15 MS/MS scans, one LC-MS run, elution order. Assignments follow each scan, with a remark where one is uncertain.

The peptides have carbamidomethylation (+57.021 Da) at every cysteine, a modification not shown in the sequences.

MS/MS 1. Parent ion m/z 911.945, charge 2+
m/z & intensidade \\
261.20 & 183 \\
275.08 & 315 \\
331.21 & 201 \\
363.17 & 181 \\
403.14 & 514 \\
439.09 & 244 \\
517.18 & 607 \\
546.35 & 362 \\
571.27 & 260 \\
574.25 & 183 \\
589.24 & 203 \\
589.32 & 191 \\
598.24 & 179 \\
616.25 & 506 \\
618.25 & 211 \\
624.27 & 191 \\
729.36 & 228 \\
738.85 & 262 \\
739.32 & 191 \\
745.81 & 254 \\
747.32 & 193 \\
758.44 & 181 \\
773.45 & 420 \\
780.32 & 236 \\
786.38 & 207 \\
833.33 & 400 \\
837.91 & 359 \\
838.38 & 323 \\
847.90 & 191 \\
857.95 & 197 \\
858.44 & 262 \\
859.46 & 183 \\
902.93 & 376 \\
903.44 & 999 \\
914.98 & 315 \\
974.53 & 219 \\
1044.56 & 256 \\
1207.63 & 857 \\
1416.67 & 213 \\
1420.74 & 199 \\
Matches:
- CNQNVYAAEEVAAAGKK | 90%
Stretches of unproven order: C1-N2, A7-E9, E10-K17
Explained peaks:
b2 275.08
b3 403.14
b4 517.18
b5-H2O 598.24
b5 616.25
y8 773.45
b7-NH3 833.33
prec-H2O²⁺ 902.93
prec-NH3²⁺ 903.44
y11 1044.56
y12 1207.63
y14 1420.74

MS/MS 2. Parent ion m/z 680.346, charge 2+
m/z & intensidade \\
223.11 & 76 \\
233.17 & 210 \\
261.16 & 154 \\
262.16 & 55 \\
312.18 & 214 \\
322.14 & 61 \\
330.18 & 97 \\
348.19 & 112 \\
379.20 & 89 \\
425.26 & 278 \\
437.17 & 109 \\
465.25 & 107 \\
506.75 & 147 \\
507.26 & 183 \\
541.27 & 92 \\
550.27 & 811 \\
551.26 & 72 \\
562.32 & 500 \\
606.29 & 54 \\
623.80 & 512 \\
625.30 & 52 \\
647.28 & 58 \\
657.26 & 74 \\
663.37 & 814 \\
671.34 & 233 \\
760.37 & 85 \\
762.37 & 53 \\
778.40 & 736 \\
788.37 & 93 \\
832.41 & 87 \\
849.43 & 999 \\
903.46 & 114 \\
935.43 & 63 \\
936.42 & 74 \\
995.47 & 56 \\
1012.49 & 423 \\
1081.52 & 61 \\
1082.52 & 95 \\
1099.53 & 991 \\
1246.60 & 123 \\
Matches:
- LFSYADTHLHR | 99%
Stretches of unproven order: H10-R11
Explained peaks:
a2 233.17
b2 261.16
y2 312.18
internal SYA 322.14
b3-H2O 330.18
b3 348.19
y3 425.26
internal SYAD 437.17
y8²⁺ 506.75
y8²⁺ 13C 507.26
y9-H2O²⁺ 541.27
y9²⁺ 550.27
y4 562.32
y10²⁺ 623.80
y5 663.37
prec-H2O²⁺ 671.34
y6 778.40
y7-NH3 832.41
y7 849.43
b8 935.43
b8 13C 936.42
y8-NH3 995.47
y8 1012.49
y9-H2O 1081.52
y9 1099.53
y10 1246.60

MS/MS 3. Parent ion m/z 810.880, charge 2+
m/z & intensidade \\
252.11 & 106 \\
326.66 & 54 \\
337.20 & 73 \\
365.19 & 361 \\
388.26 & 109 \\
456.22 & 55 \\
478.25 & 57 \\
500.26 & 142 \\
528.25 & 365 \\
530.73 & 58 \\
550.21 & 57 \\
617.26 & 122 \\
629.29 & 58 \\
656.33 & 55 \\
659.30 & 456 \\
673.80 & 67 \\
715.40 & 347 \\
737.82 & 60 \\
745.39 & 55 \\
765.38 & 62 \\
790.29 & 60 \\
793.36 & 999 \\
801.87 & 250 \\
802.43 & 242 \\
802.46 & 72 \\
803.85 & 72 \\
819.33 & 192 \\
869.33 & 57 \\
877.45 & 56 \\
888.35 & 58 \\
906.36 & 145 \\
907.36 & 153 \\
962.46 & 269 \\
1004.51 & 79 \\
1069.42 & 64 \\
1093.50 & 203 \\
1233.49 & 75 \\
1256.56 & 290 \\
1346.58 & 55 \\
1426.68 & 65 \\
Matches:
- GHGLYMCSPTEIQK | 99%
Stretches of unproven order: G1-H2, P9-E11
Explained peaks:
b3 252.11
a4 337.20
b4 365.19
y3 388.26
a5 500.26
b5 528.25
b11²⁺ 617.26
b6 659.30
b12²⁺ 673.80
y6 715.40
b13²⁺ 737.82
prec-H2O²⁺ 801.87
y7 802.43
b7 819.33
b8-H2O 888.35
b8 906.36
b8 13C 907.36
y8 962.46
y9 1093.50
b11 1233.49
y10 1256.56
b12 1346.58
y12 1426.68

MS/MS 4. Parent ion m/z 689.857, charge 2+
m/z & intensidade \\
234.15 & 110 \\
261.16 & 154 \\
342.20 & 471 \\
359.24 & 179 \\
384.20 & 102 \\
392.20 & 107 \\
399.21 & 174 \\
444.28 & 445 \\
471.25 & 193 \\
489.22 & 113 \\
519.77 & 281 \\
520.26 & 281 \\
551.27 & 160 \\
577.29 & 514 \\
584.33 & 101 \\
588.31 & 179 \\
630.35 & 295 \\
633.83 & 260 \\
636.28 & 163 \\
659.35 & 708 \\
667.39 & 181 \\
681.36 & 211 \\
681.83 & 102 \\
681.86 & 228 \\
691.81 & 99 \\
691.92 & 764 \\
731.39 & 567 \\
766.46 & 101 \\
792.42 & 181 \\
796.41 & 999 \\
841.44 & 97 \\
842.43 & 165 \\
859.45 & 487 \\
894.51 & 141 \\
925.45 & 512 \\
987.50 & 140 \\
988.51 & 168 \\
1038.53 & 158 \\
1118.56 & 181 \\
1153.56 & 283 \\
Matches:
- FLMQQTGEPLSK | 99%
Stretches of unproven order: F1-L2, G7-E8, P9-L10, S11-K12
Explained peaks:
y2 234.15
b2 261.16
b3 392.20
y4 444.28
b4 520.26
y10-NH3²⁺ 551.27
y6 630.35
y7 731.39
y8-H2O 841.44
y8-NH3 842.43
y8 859.45
y9 987.50
y9 13C 988.51
y10 1118.56

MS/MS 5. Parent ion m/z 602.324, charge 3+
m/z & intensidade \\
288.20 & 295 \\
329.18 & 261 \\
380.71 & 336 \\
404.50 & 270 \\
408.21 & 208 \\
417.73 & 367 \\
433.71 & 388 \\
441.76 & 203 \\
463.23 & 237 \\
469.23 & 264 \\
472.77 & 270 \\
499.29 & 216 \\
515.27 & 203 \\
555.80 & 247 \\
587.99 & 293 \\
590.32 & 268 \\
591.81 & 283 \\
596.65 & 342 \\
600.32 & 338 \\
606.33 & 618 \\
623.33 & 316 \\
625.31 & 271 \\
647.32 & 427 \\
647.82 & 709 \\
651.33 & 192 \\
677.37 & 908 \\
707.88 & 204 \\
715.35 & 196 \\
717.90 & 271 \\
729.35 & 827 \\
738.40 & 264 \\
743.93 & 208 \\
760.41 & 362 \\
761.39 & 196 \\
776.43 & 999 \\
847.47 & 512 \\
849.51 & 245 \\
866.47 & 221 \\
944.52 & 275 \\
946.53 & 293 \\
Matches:
- CIVHLHTPAVAAVSAMK | 90%
Stretches of unproven order: C1-L5, H6-T7, A12-K17
Explained peaks:
internal AAVS 329.18
y10²⁺ 472.77
b9²⁺ 515.27
b10-H2O²⁺ 555.80
y12²⁺ 591.81
prec-NH3³⁺ 596.65
b11²⁺ 600.32
y6 606.33
b5 623.33
y7 677.37
y14-H2O²⁺ 707.88
y8 776.43
y9 847.47
y10 944.52

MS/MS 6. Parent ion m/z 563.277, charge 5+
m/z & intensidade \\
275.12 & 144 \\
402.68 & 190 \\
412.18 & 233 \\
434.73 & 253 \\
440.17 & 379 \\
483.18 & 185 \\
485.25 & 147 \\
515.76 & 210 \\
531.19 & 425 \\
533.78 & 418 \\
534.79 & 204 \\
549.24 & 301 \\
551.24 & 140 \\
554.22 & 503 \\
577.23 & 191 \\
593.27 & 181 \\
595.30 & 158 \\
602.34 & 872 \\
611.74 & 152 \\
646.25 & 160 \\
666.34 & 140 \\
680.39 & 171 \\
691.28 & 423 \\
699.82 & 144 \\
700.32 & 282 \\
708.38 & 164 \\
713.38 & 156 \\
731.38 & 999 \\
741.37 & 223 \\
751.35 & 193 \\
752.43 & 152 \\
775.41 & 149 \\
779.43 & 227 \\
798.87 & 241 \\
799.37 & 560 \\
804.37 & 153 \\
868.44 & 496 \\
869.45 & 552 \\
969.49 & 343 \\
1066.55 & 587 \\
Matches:
- SVIILHACAHNPTGCDPTHEQWIR | 90%
Stretches of unproven order: S1-N11, P12-T13, G14-D16, Q21-R24
Explained peaks:
y6²⁺ 434.73
internal HACA 440.17
internal CAHN 483.18
y7²⁺ 485.25
internal PTGCD 531.19
y8²⁺ 533.78
internal PTHEQ 593.27
y4 602.34
y11²⁺ 699.82
y5-H2O 713.38
y5 731.38
y13²⁺ 798.87
y6 868.44
y6 13C 869.45
y7 969.49
y8 1066.55

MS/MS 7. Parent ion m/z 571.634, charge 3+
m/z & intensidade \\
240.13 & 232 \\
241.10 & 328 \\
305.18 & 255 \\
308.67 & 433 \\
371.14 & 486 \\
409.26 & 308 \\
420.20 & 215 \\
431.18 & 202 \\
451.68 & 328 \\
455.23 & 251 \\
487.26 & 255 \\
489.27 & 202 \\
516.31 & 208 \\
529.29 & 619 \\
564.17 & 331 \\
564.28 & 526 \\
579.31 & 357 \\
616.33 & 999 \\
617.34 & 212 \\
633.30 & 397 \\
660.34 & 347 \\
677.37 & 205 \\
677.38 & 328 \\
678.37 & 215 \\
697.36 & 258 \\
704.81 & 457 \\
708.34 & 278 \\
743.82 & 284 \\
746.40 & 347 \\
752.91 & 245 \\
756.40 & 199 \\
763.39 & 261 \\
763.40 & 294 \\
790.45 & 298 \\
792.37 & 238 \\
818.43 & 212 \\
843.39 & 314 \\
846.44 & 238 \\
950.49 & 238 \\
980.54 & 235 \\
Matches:
- NNLHVVLCFSPVGEK | 90%
Stretches of unproven order: N1-V6, P11-K15
Explained peaks:
y6²⁺ 308.67
y5 529.29
y6 616.33
b6-NH3 660.34
b6 677.37
y7 763.40
b7 790.45
b8 950.49

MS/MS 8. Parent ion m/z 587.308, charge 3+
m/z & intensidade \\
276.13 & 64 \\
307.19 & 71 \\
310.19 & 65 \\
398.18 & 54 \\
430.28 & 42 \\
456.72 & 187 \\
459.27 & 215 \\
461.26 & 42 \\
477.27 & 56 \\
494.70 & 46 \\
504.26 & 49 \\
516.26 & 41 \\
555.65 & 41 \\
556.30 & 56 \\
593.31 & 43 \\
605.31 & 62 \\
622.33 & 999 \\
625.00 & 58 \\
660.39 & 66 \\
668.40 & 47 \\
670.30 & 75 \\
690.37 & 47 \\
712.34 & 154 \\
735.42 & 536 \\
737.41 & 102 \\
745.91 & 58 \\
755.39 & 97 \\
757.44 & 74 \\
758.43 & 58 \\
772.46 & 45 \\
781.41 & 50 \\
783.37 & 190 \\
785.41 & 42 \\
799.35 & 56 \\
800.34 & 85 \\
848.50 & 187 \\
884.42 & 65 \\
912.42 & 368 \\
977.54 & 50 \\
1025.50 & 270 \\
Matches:
- LAEHFQADLIYNGLR | 90%
Stretches of unproven order: L1-D8, N12-R15
Explained peaks:
internal FQ 276.13
b8²⁺ 456.72
y4 459.27
y5-NH3 605.31
y5 622.33
y6 735.42
y7 848.50
a8 884.42
b8 912.42
b9 1025.50

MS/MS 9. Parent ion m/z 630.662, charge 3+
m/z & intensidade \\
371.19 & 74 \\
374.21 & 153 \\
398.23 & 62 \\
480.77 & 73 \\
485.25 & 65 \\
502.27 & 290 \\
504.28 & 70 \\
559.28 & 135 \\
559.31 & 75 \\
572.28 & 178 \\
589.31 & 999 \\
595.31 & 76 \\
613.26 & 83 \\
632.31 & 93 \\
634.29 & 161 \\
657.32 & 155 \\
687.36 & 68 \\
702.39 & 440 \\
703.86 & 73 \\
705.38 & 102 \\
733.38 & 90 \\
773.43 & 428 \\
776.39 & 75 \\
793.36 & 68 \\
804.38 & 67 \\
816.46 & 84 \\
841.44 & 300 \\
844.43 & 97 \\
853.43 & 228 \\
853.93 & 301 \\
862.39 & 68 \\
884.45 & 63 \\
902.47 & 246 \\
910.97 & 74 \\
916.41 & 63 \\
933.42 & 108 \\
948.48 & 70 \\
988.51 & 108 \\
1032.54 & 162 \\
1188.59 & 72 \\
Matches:
- AIADIKNDFEALSQAQR | 99%
Stretches of unproven order: A1-I2, A3-D4, K6-D8, A15-R17
Explained peaks:
b4 371.19
y3 374.21
y4 502.27
b10²⁺ 559.28
y5-NH3 572.28
y5 589.31
y6 702.39
y12²⁺ 703.86
y7 773.43
b8 841.44
y15²⁺ 853.43
y15²⁺ 13C 853.93
y8 902.47
b9 988.51
b11 1188.59

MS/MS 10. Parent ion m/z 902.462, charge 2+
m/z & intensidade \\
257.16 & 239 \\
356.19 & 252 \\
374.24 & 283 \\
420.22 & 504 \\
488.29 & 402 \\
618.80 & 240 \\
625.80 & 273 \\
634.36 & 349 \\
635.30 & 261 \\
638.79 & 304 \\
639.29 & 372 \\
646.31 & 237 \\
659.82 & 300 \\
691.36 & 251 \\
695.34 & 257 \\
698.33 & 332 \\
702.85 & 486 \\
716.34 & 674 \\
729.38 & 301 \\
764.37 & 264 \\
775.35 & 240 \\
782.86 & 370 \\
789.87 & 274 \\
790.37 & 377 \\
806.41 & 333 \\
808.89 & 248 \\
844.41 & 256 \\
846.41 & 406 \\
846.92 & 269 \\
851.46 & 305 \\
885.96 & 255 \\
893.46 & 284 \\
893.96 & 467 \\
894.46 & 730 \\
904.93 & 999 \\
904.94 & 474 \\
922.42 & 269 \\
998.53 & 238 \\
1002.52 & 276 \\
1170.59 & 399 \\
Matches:
- KQYTLGDFYSLNLNK | 90%
Stretches of unproven order: K1-Q2, T4-L5, G6-D7, Y9-L11, L13-K15
Explained peaks:
b2 257.16
y3 374.24
b3 420.22
y4 488.29
b5 634.36
b7 806.41
y7 851.46
prec-H2O²⁺ 893.46
prec-NH3²⁺ 893.96
prec-NH3²⁺ 13C 894.46
y8 998.53
y10 1170.59

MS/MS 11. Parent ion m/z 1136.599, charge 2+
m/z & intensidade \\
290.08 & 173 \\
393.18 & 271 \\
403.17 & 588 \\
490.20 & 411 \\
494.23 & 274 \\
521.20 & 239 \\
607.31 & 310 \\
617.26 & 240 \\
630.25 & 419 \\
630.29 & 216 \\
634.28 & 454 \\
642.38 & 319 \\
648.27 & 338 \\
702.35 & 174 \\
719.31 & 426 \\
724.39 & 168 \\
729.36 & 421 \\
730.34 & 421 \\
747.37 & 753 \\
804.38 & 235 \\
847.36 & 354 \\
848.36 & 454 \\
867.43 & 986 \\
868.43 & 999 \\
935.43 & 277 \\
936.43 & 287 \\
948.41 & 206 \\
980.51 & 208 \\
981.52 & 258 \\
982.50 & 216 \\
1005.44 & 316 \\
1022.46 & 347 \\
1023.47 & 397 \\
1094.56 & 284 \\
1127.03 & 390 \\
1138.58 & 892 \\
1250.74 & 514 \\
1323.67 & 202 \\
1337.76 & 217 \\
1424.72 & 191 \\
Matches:
- VFAENSVGMSPPLTTVDPIVAK | 60%
Explained peaks:
b6-H2O 630.29
y6 642.38
b7-H2O 729.36
b7-NH3 730.34
b7 747.37
b8 804.38
b9 935.43
b9 13C 936.43
b10-NH3 1005.44
b10 1022.46
b10 13C 1023.47
y12 1250.74
y13 1337.76
Apparently also in the isolation window: CELSSAAQTDINLPYLTMDK, 2+, precursor 1135.54. Ions: b2 290.08, y3 393.18, b3 403.17, b4 490.20, y4 494.23, y5 607.31, b6 648.27, b7 719.31, b8 847.36, y7 867.43, b9 948.41, y8 980.51, y9 1094.56

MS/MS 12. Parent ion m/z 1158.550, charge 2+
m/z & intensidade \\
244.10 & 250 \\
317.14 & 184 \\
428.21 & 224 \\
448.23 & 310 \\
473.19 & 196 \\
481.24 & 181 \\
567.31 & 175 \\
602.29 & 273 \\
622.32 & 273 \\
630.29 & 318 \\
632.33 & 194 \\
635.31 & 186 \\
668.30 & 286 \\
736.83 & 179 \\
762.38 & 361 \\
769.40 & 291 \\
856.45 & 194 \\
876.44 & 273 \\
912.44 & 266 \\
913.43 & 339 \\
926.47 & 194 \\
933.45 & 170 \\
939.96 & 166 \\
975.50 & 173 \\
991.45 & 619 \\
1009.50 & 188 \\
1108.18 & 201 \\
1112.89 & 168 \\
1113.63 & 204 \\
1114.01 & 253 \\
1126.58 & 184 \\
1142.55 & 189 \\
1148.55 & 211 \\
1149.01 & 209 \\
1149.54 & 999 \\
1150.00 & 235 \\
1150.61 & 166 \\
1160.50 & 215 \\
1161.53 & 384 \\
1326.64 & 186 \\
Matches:
- YTIDHFVDAEGGELFGYLNR | 90%
Stretches of unproven order: Y1-D4, F6-V7, A9-L14, G16-R20
Explained peaks:
internal EGG 244.10
internal LFGY 481.24
a5 602.29
y5 622.32
b5 630.29
y6 769.40
b7 876.44
y16²⁺ 912.44
b8 991.45
prec-H2O²⁺ 1149.54

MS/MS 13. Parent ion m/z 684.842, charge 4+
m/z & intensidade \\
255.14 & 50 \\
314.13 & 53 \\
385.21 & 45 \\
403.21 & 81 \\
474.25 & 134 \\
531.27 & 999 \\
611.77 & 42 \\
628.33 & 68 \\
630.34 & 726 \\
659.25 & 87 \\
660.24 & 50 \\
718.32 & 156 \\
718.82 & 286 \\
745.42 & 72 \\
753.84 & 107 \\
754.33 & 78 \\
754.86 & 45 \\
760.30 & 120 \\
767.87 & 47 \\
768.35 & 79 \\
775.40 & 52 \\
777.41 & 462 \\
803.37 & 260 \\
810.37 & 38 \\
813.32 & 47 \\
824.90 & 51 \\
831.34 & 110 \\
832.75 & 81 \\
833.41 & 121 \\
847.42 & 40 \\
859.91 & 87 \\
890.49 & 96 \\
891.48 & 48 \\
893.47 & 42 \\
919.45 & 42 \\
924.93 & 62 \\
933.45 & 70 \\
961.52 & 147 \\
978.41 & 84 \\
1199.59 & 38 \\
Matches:
- GAIPTDSEETAFKDVDVALFVGAMPR | 90%
Stretches of unproven order: G1-P4, T5-V17, M24-R26
Explained peaks:
y2-NH3 255.14
internal PTD 314.13
internal VDVA 385.21
y3 403.21
y4 474.25
y5 531.27
y6 630.34
internal PTDSEE 659.25
y7 777.41
y8 890.49
y9 961.52
y22²⁺ 1199.59

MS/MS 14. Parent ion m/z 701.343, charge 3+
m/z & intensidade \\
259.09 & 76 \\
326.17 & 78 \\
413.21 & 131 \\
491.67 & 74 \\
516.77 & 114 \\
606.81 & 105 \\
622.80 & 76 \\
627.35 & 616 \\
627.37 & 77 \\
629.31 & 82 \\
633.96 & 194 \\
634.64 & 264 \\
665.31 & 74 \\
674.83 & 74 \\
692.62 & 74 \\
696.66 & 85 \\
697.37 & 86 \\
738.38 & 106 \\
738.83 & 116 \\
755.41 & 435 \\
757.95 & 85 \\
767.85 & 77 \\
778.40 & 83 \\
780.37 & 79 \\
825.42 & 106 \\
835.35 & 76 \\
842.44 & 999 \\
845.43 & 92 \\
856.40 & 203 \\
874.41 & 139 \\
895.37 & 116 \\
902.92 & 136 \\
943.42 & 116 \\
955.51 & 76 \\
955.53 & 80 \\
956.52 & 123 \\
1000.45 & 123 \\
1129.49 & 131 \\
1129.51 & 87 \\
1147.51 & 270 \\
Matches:
- EELFHAYAGELSQFFVSK | 90%
Stretches of unproven order: L3-Y7, A8-E10, F14-K18
Explained peaks:
b2 259.09
y7-NH3²⁺ 413.21
y11²⁺ 606.81
y5 627.35
b12-H2O²⁺ 665.31
y6-NH3 738.38
y6 755.41
y7-NH3 825.42
y7 842.44
b8-H2O 943.42
y8 955.53
b9-H2O 1000.45
b10-H2O 1129.49
b10 1147.51

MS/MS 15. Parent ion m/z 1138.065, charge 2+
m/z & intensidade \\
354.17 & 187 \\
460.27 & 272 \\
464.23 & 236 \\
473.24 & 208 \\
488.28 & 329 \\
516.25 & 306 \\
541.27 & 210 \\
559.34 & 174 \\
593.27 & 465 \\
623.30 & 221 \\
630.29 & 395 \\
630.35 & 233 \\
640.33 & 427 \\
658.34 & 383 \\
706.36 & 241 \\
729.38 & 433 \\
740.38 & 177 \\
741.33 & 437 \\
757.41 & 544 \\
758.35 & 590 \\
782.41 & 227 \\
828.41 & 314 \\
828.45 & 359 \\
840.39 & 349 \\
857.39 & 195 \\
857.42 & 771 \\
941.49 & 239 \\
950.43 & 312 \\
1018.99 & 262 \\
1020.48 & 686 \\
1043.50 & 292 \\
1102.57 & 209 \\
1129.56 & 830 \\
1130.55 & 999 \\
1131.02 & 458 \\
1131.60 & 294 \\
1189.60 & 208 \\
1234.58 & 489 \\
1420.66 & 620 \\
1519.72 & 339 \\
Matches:
- (pyro)-QLESSIVAM(ox)QSDLDEAVAELK | 90%
Stretches of unproven order: Q1-E3, S4-V7, A8-Q10, D12-A16, A18-K21
Explained peaks:
b3 354.17
y4 460.27
y5 559.34
b6-H2O 623.30
b7 740.38
y8-NH3 857.42
y10 1102.57
y11 1189.60

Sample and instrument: Organism of origin: Adineta vaga. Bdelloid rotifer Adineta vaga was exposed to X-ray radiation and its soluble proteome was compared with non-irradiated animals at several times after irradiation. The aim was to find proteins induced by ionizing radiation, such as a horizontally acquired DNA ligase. The sample: material: whole animal soluble protein extract. Digestion: trypsin. Mass spectrometer used: timsTOF Pro.